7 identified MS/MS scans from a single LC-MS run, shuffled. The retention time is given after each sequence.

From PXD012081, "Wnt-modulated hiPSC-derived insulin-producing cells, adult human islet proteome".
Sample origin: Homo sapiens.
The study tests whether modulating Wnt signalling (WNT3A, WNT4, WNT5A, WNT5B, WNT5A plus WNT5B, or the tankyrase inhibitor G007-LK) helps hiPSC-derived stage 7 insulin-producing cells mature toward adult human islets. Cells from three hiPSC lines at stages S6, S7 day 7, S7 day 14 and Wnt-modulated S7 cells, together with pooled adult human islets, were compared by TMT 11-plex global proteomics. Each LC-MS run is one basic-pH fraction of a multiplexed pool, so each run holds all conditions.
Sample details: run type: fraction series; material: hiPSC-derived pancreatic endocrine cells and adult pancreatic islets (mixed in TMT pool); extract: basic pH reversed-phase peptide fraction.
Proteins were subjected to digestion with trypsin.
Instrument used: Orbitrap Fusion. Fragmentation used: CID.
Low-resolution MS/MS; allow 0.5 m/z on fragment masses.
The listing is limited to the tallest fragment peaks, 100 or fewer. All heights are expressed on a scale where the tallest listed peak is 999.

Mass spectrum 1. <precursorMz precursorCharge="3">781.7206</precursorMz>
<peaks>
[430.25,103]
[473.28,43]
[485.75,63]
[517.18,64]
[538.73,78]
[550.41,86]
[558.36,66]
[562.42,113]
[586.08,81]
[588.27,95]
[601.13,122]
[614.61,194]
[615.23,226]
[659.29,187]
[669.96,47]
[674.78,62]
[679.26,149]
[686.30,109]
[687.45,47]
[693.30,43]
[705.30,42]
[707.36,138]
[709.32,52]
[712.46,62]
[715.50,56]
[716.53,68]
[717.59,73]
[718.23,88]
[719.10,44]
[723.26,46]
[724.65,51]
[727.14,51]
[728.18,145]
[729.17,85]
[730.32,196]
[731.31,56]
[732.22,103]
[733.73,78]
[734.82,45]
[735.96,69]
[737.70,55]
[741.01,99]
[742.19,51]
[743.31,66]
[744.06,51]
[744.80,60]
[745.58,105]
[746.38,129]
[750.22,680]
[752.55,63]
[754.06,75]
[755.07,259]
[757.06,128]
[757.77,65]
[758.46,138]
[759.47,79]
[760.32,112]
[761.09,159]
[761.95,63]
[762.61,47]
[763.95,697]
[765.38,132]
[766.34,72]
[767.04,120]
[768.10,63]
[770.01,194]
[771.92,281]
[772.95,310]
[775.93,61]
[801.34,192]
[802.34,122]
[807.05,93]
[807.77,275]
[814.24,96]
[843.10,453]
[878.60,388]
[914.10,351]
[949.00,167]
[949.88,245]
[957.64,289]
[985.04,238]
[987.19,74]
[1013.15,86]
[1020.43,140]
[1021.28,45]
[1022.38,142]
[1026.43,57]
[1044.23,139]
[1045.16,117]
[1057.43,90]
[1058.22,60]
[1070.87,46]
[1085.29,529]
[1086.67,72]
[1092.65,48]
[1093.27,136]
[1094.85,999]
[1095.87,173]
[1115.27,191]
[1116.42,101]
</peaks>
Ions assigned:
y5	517.18
y6 +A	588.27
y7 +A	659.29
y8 +A	730.32
y9 +A	801.34
y16++	765.38
y19++ +QQQ	957.64
b2 +[+229.1629]-AE	430.25
b4 +QQ	686.30
b5 +Q	814.24
b7++ +RE	550.41
b11++	707.36
b12++ +E	771.92
b14++ +AA	843.10
b15++ +A	878.60
b16++ +A	914.10
b18++ +AA	985.04
b19++ +A	1020.43
b20++ +E	1085.29
y8 isotope	731.31
y9 isotope	802.34
Best candidate: [+229.1629]-AEQQQREEAGGEAAAAAAAER 99%
tR = 28.0 min

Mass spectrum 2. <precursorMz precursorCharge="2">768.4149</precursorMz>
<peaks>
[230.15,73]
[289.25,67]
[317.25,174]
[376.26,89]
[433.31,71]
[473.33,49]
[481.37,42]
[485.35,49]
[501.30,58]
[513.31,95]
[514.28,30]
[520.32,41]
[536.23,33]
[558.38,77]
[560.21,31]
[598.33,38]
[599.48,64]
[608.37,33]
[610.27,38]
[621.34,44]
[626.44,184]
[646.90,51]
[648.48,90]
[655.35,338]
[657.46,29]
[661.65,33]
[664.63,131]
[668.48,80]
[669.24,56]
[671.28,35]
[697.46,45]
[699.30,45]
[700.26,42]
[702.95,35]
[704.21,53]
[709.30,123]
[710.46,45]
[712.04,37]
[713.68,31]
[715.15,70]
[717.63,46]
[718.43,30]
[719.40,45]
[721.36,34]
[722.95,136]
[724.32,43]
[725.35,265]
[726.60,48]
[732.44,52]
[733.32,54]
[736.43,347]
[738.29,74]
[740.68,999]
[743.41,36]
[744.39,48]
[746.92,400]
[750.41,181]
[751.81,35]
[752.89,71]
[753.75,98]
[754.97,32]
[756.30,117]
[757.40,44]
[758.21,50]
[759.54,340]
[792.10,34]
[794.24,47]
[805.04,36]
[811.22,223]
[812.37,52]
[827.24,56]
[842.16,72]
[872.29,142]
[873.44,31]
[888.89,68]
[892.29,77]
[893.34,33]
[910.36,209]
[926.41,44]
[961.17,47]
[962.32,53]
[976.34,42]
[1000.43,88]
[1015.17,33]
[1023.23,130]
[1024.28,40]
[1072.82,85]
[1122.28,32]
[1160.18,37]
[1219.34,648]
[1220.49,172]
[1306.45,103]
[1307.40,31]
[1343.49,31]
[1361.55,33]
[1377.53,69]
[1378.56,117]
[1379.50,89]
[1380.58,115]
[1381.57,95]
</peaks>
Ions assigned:
y3 +NSR	376.26
y4 +C[+57.0215]	536.23
y6 +FQ	811.22
y7 +V	910.36
y8 +L	1023.23
y10 +PV	1219.34
b1 +[+229.1629]-S	317.25
b3 +PV	513.31
b4 +L	626.44
b5 +V	725.35
b6 +F	872.29
b7 +Q	1000.43
b10 +C[+57.0215]NS	1361.55
y6-NH3	794.24
y7-H2O	892.29
b4-H2O	608.37
a1	289.25
a3	485.35
a4	598.33
precursor-H2O++	759.54
b3 isotope	514.28
y6 isotope	812.37
b6 isotope	873.44
y8 isotope	1024.28
y10 isotope	1220.49
Best candidate: [+229.1629]-SPVLVFQC[+57.0215]NSR 99%
tR = 83.0 min

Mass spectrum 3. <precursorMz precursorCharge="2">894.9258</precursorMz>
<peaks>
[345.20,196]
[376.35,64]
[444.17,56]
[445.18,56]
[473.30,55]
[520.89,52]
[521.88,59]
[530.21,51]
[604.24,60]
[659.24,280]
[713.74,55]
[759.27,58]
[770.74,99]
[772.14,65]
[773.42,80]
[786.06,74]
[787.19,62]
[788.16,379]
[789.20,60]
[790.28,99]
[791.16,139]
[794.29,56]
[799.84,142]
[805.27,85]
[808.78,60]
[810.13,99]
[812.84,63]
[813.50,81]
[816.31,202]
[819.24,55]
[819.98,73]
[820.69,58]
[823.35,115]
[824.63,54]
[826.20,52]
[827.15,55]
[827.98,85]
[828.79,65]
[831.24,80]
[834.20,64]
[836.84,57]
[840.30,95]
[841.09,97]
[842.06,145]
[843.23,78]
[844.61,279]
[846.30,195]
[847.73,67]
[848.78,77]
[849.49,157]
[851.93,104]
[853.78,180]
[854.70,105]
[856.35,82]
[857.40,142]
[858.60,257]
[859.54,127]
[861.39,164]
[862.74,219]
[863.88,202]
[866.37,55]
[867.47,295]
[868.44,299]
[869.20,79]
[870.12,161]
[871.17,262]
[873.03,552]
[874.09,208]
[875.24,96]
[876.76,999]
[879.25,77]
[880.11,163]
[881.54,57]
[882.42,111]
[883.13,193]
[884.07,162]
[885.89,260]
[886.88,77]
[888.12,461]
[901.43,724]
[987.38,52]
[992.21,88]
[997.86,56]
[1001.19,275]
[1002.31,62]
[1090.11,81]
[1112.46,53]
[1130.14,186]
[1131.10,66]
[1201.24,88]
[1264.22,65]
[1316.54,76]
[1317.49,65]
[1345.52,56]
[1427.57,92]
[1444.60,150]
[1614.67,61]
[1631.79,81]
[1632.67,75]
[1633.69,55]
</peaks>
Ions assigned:
y4	444.17
y5 +C[+57.0215]	604.24
y7 +PS	788.16
y8 +L	901.43
y11 +GGD	1130.14
y13 +GE	1316.54
y14 +Q	1444.60
b1 +[+229.1629]-D	345.20
b3 +QG	530.21
b4 +E	659.24
b7 +GGD	888.12
b8 +L	1001.19
b11 +PSC[+57.0215]	1345.52
b14 +PTA	1614.67
y11-H2O	1112.46
b7-H2O	870.12
b7-NH3	871.17
a2	445.18
precursor-H2O++	885.89
y7 isotope	789.20
b8 isotope	1002.31
y11 isotope	1131.10
Best candidate: [+229.1629]-DQGEGGDLPSC[+57.0215]PTAR 99%
tR = 34.2 min

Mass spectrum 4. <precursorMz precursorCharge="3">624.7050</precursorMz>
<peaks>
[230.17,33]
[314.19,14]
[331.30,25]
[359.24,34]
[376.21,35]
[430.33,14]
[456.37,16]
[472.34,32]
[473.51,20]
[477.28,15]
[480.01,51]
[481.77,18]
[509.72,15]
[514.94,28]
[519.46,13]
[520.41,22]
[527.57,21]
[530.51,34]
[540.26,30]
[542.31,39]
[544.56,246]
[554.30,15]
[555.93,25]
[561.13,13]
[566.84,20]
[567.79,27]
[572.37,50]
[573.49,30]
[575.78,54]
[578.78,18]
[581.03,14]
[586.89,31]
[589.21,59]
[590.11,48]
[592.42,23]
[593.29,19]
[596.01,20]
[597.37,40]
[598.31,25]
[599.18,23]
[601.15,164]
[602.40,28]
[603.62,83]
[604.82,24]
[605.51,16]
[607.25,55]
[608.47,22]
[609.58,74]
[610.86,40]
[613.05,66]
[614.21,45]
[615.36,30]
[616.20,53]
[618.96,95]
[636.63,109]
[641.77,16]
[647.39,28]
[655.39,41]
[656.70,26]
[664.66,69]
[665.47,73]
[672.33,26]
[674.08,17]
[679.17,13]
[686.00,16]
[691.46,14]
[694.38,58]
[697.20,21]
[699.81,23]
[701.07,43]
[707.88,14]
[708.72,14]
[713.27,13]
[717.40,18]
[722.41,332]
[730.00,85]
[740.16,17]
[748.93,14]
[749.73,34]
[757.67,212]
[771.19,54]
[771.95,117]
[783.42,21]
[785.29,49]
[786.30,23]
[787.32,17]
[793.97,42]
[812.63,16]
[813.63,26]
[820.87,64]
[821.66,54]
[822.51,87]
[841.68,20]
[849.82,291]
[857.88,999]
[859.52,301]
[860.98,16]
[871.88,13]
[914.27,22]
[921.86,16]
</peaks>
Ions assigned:
y6	672.33
y9++ +K[+229.1629]EL	636.63
y11++ +LE	757.67
b1 +[+229.1629]-E	359.24
b2 +L	472.34
b8++	722.41
b11++ +VVG	849.82
b5++ or y5	544.56
b6++ or b3	601.15
precursor-H2O+++	618.96
Best candidate: [+229.1629]-ELEK[+229.1629]ELQNVVGR 99%
tR = 100.4 min

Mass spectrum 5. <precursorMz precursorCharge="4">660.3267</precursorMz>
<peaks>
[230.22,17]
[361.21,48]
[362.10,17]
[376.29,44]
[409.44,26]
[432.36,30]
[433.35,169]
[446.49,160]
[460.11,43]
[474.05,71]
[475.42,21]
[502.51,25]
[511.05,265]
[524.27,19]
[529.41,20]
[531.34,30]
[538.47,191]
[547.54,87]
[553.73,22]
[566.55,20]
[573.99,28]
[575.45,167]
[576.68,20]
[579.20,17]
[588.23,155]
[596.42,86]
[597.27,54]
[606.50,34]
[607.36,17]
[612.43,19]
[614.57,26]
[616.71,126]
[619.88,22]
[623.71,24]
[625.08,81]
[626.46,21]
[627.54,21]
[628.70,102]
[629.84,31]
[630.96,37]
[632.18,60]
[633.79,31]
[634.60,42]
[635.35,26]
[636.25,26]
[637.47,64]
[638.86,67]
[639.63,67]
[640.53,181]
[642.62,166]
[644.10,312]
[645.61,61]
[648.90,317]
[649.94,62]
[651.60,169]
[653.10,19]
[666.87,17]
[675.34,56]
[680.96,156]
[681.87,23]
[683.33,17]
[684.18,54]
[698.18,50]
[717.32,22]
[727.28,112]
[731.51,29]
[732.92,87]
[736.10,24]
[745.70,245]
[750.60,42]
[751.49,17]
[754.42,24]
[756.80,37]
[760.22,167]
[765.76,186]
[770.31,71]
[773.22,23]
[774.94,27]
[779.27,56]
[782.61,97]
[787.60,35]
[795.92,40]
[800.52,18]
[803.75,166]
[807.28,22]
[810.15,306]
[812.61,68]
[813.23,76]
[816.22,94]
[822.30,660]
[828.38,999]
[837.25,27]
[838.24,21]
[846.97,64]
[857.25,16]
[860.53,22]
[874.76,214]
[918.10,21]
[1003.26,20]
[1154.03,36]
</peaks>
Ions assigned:
y3 +GER	361.21
y8++	446.49
y9++ +E	511.05
y10++ +E	575.45
y13++ +GEE	732.92
y14++ +V	782.61
y15++ +E	846.97
y17+++ +K[+229.1629]E	727.28
b5++	538.47
b6++ +V	588.23
b7++ +G	616.71
b8++ +E	680.96
b9++ +E	745.70
b10++ +E	810.15
b11++ +E	874.76
b12++ +S	918.10
b16+++	760.22
b18+++ +GE	822.30
a2	432.36
y3 isotope	362.10
Best candidate: [+229.1629]-TEK[+229.1629]EEVGEEEESTRGEGER 99%
tR = 26.8 min

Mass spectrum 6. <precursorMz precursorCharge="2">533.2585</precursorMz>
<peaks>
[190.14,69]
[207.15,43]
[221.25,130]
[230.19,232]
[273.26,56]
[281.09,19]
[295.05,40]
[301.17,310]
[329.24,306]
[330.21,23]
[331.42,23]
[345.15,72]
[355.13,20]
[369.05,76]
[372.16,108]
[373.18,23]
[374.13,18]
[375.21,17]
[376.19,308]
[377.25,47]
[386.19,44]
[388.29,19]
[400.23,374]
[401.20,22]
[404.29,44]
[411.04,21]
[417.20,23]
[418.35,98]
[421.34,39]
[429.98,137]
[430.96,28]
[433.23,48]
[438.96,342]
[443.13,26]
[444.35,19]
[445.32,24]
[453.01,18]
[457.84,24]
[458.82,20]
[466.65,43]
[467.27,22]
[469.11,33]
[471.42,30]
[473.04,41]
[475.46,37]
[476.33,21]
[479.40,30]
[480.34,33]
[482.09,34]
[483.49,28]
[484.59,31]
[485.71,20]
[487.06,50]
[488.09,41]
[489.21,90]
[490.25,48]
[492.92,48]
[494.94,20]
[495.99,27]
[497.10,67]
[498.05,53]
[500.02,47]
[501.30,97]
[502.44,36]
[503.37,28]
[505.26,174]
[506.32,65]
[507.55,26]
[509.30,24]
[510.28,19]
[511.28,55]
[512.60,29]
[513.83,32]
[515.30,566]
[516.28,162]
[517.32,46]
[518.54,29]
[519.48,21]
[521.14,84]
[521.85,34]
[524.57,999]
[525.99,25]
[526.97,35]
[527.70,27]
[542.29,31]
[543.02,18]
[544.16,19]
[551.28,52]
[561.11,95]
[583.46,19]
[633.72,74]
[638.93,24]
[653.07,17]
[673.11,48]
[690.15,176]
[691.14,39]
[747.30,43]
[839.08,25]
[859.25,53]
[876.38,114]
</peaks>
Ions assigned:
y1 +K[+229.1629]	376.19
y2 +E	505.26
y6	876.38
y6++	438.96
b5	561.11
b6 +E	690.15
b4-NH3	487.06
b6-NH3	673.11
precursor-H2O++	524.57
y1 isotope	377.25
y2 isotope	506.32
b6 isotope	691.14
Best candidate: [+42.0106]-M[+15.9949]ADQGEK[+229.1629] 85%; something unlisted 15%
tR = 8.9 min

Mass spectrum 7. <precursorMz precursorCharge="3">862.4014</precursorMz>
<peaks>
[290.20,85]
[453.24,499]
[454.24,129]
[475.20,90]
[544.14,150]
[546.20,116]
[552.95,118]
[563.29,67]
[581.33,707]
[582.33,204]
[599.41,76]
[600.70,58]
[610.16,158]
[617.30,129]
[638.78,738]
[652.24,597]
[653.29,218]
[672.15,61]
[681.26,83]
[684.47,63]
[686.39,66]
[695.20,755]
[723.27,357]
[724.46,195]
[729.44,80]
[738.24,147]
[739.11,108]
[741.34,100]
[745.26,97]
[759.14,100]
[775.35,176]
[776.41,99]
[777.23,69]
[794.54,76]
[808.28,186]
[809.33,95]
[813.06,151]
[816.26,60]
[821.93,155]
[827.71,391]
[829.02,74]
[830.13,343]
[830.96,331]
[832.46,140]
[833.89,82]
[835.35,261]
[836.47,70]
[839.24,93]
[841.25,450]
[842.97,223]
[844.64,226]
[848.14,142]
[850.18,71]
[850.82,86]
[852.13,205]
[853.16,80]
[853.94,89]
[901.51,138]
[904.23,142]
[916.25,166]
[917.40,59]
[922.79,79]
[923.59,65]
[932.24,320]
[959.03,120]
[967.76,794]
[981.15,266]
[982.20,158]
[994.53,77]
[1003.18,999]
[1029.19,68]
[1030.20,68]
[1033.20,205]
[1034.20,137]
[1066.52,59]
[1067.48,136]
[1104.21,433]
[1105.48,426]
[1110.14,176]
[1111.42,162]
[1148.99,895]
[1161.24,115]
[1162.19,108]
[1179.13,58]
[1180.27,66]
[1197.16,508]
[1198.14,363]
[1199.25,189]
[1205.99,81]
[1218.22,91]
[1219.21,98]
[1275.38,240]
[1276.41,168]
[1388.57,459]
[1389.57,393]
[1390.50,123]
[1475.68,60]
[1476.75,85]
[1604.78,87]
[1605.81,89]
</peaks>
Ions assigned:
y2 +DR	290.20
y3 +Y	453.24
y5 +AQ	652.24
y6 +A	723.27
y7 +E	852.13
y8 +E	981.15
y9 +E	1110.14
y10++ +S	599.41
y12++ +GI	684.47
y14++ +GG	741.34
y16++ +EA	841.25
b4	775.35
b5 +E	904.23
b7 +EA	1104.21
b7++	552.95
b10 +GGG	1275.38
b10++	638.78
b11 +I	1388.57
b11++	695.20
b12 +S	1475.68
b12++	738.24
b13 +E	1604.78
b15++ +EE	932.24
b16++ +A	967.76
b17++ +A	1003.18
b18++ +Q	1067.48
b20++ +YD	1205.99
y4-H2O	563.29
y16-H2O++	832.46
b12-H2O++	729.44
b15-H2O++	922.79
y4 or b8++	581.33
y19++ or b19++	1148.99
y10 or b20-H2O++	1197.16
y3 isotope	454.24
y5 isotope	653.29
y6 isotope	724.46
b4 isotope	776.41
y7 isotope	853.16
y8 isotope	982.20
b10 isotope	1276.41
b11 isotope	1389.57
b13 isotope	1605.81
Best candidate: [+42.0106]-M[+15.9949]VEK[+229.1629]EEAGGGISEEEAAQYDR 99%
tR = 62.3 min